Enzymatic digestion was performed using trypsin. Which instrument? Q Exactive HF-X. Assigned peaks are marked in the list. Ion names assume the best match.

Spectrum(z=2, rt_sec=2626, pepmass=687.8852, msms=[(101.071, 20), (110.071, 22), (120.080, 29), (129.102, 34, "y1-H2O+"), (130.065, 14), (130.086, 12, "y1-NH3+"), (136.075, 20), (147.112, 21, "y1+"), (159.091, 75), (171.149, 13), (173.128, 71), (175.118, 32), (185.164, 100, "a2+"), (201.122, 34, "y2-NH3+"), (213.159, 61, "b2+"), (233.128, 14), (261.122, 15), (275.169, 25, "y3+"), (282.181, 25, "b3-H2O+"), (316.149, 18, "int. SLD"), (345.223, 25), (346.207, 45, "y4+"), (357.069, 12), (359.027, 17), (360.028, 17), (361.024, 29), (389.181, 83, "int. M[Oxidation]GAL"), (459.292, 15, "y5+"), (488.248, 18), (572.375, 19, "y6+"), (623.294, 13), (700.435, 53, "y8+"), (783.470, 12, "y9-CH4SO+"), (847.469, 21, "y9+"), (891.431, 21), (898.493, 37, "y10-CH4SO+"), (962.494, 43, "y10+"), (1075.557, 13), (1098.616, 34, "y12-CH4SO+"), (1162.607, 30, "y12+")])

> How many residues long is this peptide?
Peptide length = 14 residues.

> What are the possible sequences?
{"VLSLDM[Oxidation]GALIAGAK": "firm, 99%"}

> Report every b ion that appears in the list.
b2.

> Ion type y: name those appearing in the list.
y1, y3, y4, y5, y6, y8, y9, y10 and y12.